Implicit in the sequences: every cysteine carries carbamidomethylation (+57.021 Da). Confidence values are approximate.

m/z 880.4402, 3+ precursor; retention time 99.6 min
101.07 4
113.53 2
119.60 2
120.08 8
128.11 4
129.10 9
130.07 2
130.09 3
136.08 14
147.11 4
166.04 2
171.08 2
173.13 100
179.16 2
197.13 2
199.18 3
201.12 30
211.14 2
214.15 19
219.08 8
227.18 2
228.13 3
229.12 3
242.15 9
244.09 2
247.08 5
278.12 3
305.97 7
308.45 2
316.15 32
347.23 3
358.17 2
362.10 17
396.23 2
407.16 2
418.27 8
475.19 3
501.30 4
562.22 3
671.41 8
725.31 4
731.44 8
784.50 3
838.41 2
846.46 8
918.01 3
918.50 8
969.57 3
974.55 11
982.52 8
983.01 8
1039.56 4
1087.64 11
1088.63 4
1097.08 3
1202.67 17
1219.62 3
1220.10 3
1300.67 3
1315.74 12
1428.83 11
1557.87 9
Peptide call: SIDMDIEN(deam)YELIDIKDLAEASLK
Estimated confidence: good
Elemental formula: C115H187N25O43S; Theoretical neutral mass: 2638.2935 Da; Mass error: +2.0 ppm; Intensity explained: 73%; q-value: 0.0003; Protein match: Phosphate butyryltransferase (ptb, Q18CK4); Observed mass: 2638.299 Da; Residues whose order the peaks leave open: S1-I2, N8-Y9, L17-E19, S21-L22
Annotation:
101.07 4 ?
113.53 2 ?
119.60 2 ?
120.08 8 ?
128.11 4 ?
129.10 9 y1-H2O
130.07 2 ?
130.09 3 y1-NH3
136.08 14 imm Y
147.11 4 y1
166.04 2 ?
171.08 2 ?
173.13 100 a2
179.16 2 ?
197.13 2 ?
199.18 3 LI-CO internal
201.12 30 b2
211.14 2 ?
214.15 19 ?
219.08 8 DM-CO internal
227.18 2 LI internal
228.13 3 ?
229.12 3 ID internal
242.15 9 ?
244.09 2 ?
247.08 5 DM internal
278.12 3 ?
305.97 7 ?
308.45 2 ?
316.15 32 b3
347.23 3 y3
358.17 2 ?
362.10 17 DMD internal
396.23 2 ?
407.16 2 ?
418.27 8 y4
475.19 3 IDMD internal
501.30 4 ?
562.22 3 b5
671.41 8 ?
725.31 4 ?
731.44 8 y7
784.50 3 ?
838.41 2 ?
846.46 8 y8
918.01 3 ?
918.50 8 y16 2+
969.57 3 ?
974.55 11 y9
982.52 8 ?
983.01 8 y17 2+
1039.56 4 y18 2+
1087.64 11 y10
1088.63 4 ?
1097.08 3 y19 2+
1202.67 17 y11
1219.62 3 ?
1220.10 3 y21 2+
1300.67 3 ?
1315.74 12 y12
1428.83 11 y13
1557.87 9 y14

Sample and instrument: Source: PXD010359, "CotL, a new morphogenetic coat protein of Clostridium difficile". The biological source of the sample is Clostridioides difficile 630. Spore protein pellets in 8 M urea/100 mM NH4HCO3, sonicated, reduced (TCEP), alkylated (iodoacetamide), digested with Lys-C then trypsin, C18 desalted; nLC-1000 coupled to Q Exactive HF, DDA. Experimental condition: strain: 630; material: spores; extract: total spore proteins, urea 8 M. Proteins were cut into peptides with trypsin. Acquisition: HCD on Q Exactive HF.